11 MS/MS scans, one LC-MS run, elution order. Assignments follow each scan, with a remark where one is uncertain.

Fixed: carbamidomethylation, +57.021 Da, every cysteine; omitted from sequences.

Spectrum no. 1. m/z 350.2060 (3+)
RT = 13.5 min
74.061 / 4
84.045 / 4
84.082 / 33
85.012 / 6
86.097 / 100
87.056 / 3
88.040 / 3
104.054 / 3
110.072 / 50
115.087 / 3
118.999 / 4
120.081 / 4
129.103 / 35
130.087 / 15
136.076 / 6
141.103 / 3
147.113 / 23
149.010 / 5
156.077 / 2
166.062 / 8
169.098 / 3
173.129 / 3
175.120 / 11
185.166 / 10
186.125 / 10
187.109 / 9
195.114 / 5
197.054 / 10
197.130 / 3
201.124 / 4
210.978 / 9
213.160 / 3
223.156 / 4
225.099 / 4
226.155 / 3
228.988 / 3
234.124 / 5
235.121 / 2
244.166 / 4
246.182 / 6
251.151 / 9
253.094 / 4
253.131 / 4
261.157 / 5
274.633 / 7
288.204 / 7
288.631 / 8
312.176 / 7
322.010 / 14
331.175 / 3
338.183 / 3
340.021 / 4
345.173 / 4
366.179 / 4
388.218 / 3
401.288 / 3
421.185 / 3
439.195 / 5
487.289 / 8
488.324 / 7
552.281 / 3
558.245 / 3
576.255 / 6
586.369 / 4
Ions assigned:
147.11,y1+ +K
74.06,y1++
246.18,y2+ +V
312.18,y8+++
251.15,b2+ +IH
366.18,b3+ +D
552.28,b5+ +VS
345.17,b6++ +H
129.10,y1-H2O+
130.09,y1-NH3+
223.16,a2+
338.18,a3+
169.10,internal VS-H2O
185.17,internal IV-CO
187.11,internal VS
213.16,internal IV
225.10,internal SH
253.09,internal HD
439.20,internal HDVS
84.08,K-NH3 immonium
86.10,L/I immonium
88.04,D immonium
110.07,H immonium
Candidates, best first:
  IHDVSHIVK picked at isotope +1 [confident, 98%]
Protein match: Aspartate--tRNA(Asp/Asn) ligase (aspS, Q1PXT3)

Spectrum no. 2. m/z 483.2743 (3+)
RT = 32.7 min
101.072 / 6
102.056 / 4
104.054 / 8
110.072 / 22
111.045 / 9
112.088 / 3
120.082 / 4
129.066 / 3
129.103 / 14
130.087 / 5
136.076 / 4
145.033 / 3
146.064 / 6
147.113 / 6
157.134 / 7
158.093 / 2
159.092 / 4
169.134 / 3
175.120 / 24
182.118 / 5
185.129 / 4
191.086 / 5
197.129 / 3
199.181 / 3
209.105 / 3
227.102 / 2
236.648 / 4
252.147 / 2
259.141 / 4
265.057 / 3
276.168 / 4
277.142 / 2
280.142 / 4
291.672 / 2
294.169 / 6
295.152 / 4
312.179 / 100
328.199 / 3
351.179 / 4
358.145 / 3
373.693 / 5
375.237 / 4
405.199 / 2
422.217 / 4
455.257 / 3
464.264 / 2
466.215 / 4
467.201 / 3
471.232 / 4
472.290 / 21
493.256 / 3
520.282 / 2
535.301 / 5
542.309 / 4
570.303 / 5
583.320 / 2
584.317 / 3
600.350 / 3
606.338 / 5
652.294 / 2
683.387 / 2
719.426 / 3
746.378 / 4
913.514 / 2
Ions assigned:
276.17,y2+ +SR[Methyl]
375.24,y3+ +V
472.29,y4+ +P
236.65,y4++
600.35,y5+ +Q
913.51,y8+ +ALE
185.13,b2+ +LA
464.26,b5+ +AAH
535.30,b6+ +A
606.34,b7+ +A
719.43,b8+ +L
259.14,y2-NH3+
583.32,y5-NH3+
291.67,y5-H2O++
157.13,a2+
280.14,internal AAH
351.18,internal AAAH
101.07,Q immonium
102.06,E immonium
110.07,H immonium
Candidates, best first:
  LAAAHAALEQPVSR[Methyl] [unlikely, 25%]

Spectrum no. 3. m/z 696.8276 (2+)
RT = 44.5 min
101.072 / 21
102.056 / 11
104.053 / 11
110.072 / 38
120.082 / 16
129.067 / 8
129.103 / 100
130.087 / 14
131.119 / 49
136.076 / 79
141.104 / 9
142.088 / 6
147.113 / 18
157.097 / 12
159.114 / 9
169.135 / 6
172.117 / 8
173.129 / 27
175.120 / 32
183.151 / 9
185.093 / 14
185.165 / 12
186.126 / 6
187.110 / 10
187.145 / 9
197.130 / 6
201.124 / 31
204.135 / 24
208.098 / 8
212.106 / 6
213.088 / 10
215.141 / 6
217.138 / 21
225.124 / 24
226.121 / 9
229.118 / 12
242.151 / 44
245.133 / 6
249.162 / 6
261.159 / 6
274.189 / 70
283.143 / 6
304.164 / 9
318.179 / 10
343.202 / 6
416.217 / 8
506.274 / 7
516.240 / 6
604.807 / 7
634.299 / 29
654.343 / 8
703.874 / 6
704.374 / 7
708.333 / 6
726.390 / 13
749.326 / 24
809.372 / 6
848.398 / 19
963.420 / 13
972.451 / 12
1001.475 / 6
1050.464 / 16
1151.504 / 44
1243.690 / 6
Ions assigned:
175.12,y1+ +R
274.19,y2+ +V
634.30,y5+ +MND
749.33,y6+ +D
848.40,y7+ +V
963.42,y8+ +D
1050.46,y9+ +S
1151.50,y10+ +T
242.15,b2+ +LQ
343.20,b3+ +T
225.12,b2-NH3+
101.07,Q immonium
104.05,M immonium
Candidates, best first:
  LQTSDVDMNDVR [confident, 99%]
Protein match: Nitrite oxidoreductase subunit A (narG, Q1PZD8); Termini: one end was not made by the enzyme

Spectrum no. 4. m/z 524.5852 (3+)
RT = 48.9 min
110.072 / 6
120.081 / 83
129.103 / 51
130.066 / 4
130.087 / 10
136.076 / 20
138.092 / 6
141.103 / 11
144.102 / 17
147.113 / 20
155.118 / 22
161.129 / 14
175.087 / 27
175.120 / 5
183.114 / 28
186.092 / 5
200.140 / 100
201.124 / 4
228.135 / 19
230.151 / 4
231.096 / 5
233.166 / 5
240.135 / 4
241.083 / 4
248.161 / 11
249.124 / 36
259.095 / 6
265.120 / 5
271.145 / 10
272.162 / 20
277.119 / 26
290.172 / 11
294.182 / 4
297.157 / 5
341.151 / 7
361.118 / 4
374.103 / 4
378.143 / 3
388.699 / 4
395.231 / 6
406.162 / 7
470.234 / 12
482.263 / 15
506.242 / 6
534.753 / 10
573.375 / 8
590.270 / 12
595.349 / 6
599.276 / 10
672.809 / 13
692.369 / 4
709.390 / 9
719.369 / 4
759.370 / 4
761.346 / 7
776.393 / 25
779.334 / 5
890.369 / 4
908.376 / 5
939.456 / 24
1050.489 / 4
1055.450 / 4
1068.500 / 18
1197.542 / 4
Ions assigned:
147.11,y1+ +K
290.17,y2+ +E[Methyl]
719.37,y6+
776.39,y7+ +G
388.70,y7++
939.46,y8+ +Y
470.23,y8++
1068.50,y9+ +E
534.75,y9++
1197.54,y10+ +E
599.28,y10++
672.81,y11++ +F
228.14,b2+ +NL
129.10,y1-H2O+
130.09,y1-NH3+
272.16,y2-H2O+
759.37,y7-NH3+
1050.49,y9-H2O+
590.27,y10-H2O++
779.33,b6-NH3+
200.14,a2+
241.08,internal EE-H2O
249.12,internal FE-CO
259.10,internal EE
277.12,internal FE
406.16,internal FEE
120.08,F immonium
136.08,Y immonium
Candidates, best first:
  NLFEEYGGRSEE[Methyl]K [probable, 90%]
Protein match: Putative PQQ biosynthesis protein C (pqqC, Q1PYI1)

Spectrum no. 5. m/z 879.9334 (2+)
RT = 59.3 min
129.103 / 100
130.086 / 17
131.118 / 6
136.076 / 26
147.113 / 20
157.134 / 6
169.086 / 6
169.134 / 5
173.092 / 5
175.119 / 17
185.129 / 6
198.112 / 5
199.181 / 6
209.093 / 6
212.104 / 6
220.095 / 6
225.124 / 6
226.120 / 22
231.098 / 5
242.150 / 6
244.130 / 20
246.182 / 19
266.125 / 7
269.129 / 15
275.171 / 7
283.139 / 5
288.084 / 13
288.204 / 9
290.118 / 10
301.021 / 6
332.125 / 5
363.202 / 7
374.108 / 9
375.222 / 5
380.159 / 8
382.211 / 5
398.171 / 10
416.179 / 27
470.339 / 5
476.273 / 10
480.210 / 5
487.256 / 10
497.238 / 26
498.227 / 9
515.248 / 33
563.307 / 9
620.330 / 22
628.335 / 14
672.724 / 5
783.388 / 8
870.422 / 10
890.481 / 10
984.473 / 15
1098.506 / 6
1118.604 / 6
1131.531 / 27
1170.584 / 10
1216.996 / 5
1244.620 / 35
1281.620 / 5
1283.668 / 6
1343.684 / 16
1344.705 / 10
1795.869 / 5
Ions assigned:
147.11,y1+ +K
246.18,y2+ +V
375.22,y3+ +E
476.27,y4+ +T
563.31,y5+ +S
620.33,y6+ +G
783.39,y7+ +Y
870.42,y8+ +S
984.47,y9+ +N
1131.53,y10+ +F
1244.62,y11+ +L
1343.68,y12+ +V
288.08,b3+ +N[Deamidated]GD
416.18,b4+ +K
515.25,b5+ +V
628.34,b6+ +L
129.10,y1-H2O+
130.09,y1-NH3+
398.17,b4-H2O+
497.24,b5-H2O+
498.23,b5-NH3+
487.26,a5+
231.10,internal TE
244.13,internal DK
136.08,Y immonium
Candidates, best first:
  N[Deamidated]GDKVLFNSYGSTEVK [confident, 98%]
Protein match: Co-chaperonin GroES (cpn10, Q1PZK3)

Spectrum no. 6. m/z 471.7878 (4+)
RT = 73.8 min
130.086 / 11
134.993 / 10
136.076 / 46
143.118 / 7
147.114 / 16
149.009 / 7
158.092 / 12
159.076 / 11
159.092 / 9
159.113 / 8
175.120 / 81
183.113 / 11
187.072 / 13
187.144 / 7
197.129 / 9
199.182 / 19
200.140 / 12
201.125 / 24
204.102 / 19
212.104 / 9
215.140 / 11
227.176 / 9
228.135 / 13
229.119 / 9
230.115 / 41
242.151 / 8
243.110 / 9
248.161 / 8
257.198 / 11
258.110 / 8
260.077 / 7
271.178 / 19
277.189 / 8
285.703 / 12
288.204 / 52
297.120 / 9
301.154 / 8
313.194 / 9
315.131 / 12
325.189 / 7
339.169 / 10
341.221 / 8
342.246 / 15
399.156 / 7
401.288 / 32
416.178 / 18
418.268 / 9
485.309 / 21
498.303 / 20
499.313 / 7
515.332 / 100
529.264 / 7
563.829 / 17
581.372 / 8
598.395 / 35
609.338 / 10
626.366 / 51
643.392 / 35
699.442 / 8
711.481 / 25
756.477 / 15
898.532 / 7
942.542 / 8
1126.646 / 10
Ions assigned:
175.12,y1+ +R
288.20,y2+ +I
401.29,y3+ +L
515.33,y4+ +N
643.39,y5+ +Q
756.48,y6+ +I
942.54,y8+ +AD
257.20,b2+ +KK
485.31,b4+ +DI
598.40,b5+ +I
711.48,b6+ +I
1126.65,b10+
563.83,b10++
158.09,y1-NH3+
271.18,y2-NH3+
498.30,y4-NH3+
626.37,y5-NH3+
581.37,b5-NH3+
159.08,internal AD-CO
187.07,internal AD
187.14,internal IT-CO
197.13,internal IT-H2O
199.18,internal II-CO
200.14,internal NL-CO
201.13,internal DI-CO
212.10,internal TQ-H2O
215.14,internal IT
227.18,internal II
228.14,internal NL
229.12,internal DI
230.12,internal TQ
242.15,internal IQ
243.11,internal QN
301.15,internal TQA
315.13,internal QAD
341.22,internal NLI
416.18,internal TQAD
Candidates, best first:
  KKDIIITQADIQNLIR picked at isotope +2 [confident, 99%]
Protein match: Conserved hypothetical iron sulfur / metal binding protein part of the CODH/ACS complex (KsCSTR_09710, Q1PYX4)

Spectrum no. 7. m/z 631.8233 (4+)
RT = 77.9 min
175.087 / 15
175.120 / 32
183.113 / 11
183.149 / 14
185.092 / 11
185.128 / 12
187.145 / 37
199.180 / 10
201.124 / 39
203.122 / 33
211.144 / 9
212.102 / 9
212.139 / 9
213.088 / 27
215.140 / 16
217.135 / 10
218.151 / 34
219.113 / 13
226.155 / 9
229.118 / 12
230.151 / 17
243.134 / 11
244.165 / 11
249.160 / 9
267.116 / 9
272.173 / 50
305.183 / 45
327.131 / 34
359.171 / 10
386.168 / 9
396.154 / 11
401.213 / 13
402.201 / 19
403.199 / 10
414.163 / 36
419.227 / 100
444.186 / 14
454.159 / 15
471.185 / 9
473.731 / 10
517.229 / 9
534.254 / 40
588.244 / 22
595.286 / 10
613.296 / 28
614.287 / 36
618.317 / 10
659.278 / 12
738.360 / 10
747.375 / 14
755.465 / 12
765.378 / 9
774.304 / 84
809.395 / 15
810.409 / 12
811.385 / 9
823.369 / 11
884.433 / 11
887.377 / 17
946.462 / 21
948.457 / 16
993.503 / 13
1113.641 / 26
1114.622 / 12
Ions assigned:
218.15,y2+ +AK
755.47,y7+
1113.64,y10+ +PFN
444.19,b4+
588.24,b6+ +SG
659.28,b7+ +A
774.30,b8+ +D
887.38,b9+ +I
201.12,y2-NH3+
327.13,internal NPD
359.17,internal PFN
Candidates, best first:
  RGDDSGADIYMTKPFNPDVIIAK picked at isotope +1 [probable, 90%]
Protein match: Response regulatory domain-containing protein (KsCSTR_42160, Q1PXG1)

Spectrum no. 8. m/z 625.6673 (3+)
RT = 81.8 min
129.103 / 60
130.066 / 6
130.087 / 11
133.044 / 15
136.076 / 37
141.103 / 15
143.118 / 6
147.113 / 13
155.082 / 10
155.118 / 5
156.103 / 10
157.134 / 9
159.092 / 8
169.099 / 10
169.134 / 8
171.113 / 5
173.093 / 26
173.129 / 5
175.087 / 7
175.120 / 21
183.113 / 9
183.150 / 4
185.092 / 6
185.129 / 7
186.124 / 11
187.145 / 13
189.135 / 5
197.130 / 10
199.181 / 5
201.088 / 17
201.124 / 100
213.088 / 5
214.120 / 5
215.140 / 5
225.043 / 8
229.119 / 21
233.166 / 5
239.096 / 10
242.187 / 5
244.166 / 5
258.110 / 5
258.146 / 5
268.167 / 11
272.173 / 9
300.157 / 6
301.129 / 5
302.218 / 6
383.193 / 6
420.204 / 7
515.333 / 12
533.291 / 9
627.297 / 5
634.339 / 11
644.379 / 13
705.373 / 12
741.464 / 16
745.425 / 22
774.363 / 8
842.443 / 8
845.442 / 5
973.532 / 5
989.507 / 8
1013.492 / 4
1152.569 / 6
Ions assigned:
189.14,y1+ +R[Methyl]
302.22,y2+ +I
515.33,y4+ +NV
644.38,y5+ +E
745.43,y6+ +T
627.30,b6+
774.36,b7+ +F
1013.49,b10-H2O+
244.17,a3+
Candidates, best first:
  TGISHMFIGSVTENVIR[Methyl] [unlikely, 30%]
  TGISHMFIGSVTE[Methyl]NVIR [unlikely, 5%]

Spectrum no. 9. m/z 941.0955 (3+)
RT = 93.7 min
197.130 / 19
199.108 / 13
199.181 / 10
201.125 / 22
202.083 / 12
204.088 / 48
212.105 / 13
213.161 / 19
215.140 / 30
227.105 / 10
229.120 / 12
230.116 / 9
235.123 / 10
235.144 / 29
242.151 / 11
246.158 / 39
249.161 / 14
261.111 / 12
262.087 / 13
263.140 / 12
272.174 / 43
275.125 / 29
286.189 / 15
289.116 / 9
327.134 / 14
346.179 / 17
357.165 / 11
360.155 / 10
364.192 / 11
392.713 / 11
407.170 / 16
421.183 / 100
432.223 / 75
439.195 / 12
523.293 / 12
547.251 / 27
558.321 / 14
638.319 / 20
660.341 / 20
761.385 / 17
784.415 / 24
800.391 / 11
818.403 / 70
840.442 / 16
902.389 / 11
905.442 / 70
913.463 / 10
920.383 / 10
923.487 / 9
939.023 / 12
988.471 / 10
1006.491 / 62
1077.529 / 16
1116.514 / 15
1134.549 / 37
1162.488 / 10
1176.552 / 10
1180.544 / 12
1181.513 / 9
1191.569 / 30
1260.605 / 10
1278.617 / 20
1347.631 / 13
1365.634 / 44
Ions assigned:
246.16,y2+ +GR[Methyl]
432.22,y4+ +GE
547.25,y5+ +D
660.34,y6+ +I
761.39,y7+ +T
818.40,y8+ +G
905.44,y9+ +S
1006.49,y10+ +T
1077.53,y11+ +A
1134.55,y12+ +G
1191.57,y13+ +G
1278.62,y14+ +S
1365.63,y15+ +S
215.14,b2+ +IT
800.39,y8-H2O+
988.47,y10-H2O+
1260.61,y14-H2O+
1347.63,y15-H2O+
197.13,b2-H2O+
357.17,b3-H2O+
902.39,b8-H2O+
1162.49,b10-H2O+
201.13,internal IS
202.08,internal SGG
212.11,internal GAT-H2O
229.12,internal ID
230.12,internal GAT
262.09,internal TC
289.12,internal SSGG
346.18,internal YIS-H2O
364.19,internal YIS
Candidates, best first:
  ITCTLEDSMEYISSGGATSGTIDGEGR[Methyl] [likely, 75%]
  ITCTLEDSMEYISSGGATSGTIDGE[Methyl]GR [unlikely, 10%]

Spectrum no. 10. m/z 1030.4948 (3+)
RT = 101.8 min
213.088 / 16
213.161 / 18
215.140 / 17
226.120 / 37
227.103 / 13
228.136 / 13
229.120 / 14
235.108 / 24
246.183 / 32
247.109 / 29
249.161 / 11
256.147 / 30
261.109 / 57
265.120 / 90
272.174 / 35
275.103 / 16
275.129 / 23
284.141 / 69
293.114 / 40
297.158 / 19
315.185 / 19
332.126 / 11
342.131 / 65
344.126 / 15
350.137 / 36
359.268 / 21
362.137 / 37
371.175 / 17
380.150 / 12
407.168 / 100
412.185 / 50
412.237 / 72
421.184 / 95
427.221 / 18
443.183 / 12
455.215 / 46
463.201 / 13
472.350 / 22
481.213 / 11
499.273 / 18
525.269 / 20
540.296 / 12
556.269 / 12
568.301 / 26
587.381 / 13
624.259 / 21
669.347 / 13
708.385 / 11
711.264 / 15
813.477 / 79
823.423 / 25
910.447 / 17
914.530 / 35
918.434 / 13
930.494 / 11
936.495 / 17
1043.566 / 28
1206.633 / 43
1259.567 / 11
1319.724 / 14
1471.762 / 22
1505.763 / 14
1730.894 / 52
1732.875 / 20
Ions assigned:
246.18,y2+ +VK
359.27,y3+ +I
472.35,y4+ +I
587.38,y5+ +D
813.48,y7+ +PE
914.53,y8+ +T
1043.57,y9+ +E
1206.63,y10+ +Y
1319.72,y11+ +I
1505.76,y13+ +AD
1730.89,y15+ +PQ
293.11,b2+ +EY
380.15,b3+ +S
275.10,b2-H2O+
362.14,b3-H2O+
711.26,b6-H2O+
265.12,a2+
297.16,internal PQA
332.13,internal SFD-H2O
342.13,internal PED
350.14,internal SFD
371.18,internal SPW
412.19,internal PQAD
412.24,internal PWK
443.18,internal TPED
455.22,internal PEDI
499.27,internal SPWK
525.27,internal PQADI
540.30,internal WKPQ
568.30,internal PEDII
708.39,internal PWKPQA
Candidates, best first:
  EYSFDSMSPWKPQADIYETPEDIIVK picked at isotope +1 [confident, 99%]
Protein match: Putative small heat shock protein (hsp, Q1PXW2)

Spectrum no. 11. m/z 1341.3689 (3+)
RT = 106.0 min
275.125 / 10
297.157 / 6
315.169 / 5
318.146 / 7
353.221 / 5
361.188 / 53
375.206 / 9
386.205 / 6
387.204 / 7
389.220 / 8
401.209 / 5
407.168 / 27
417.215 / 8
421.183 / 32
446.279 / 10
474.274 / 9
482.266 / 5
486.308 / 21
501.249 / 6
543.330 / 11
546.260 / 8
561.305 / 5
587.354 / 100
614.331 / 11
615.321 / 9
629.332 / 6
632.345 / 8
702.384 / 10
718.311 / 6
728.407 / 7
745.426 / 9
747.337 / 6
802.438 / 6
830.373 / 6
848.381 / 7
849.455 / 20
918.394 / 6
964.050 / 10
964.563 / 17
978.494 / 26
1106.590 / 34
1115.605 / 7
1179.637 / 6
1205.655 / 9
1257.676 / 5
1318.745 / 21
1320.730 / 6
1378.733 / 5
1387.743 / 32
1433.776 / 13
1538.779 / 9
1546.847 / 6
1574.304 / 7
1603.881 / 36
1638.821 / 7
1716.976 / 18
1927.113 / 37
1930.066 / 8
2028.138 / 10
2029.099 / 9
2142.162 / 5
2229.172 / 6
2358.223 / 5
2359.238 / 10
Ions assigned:
486.31,y4+
587.35,y5+ +T
702.38,y6+ +D
849.46,y7+ +F
978.49,y8+ +E
1106.59,y9+ +K
1205.66,y10+ +V
1318.75,y11+ +L
1433.78,y12+ +D
1546.85,y13+ +L
1603.88,y14+ +G
802.44,y14++
1716.98,y15+ +I
1927.11,y17+ +PI
964.05,y17++
2028.14,y18+ +T
2142.16,y19+ +N
2358.22,y21+ +ES
1179.64,y21++
1257.68,y23++ +GV
1387.74,y25++ +PY
361.19,b3+ +VFN
474.27,b4+ +I
561.31,b5+ +S
632.35,b6+ +A
745.43,b7+ +L
1378.73,y25-H2O++
614.33,b6-H2O+
615.32,b6-NH3+
728.41,b7-NH3+
446.28,a4+
297.16,internal NIS-H2O
315.17,internal NIS
318.15,internal PYG
375.21,internal FNI
386.21,internal NISA
417.22,internal PYGV
546.26,internal PYGVE
2359.24,y21+ isotope
Candidates, best first:
  VFNISALEAGEDPYGVESNTPIIGLDLVKEFDTPTLR picked at isotope +2 [likely, 75%]
  VFNISALEAGEDPYGVESN[Deamidated]TPIIGLDLVKEFDTPTLR picked at isotope +1 [unlikely, 25%]

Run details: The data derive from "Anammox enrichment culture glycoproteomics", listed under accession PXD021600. The study covers Candidatus Kuenenia stuttgartensis and Candidatus Brocadia sapporoensis. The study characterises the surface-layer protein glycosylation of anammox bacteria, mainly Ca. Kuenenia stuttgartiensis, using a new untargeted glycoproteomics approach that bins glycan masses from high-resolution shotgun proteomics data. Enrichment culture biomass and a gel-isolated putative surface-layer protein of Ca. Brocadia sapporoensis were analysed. Sample details: material: enrichment culture biomass. The protein sample was treated with trypsin for digestion. Peptides were fragmented with HCD and the spectra were recorded on Q Exactive.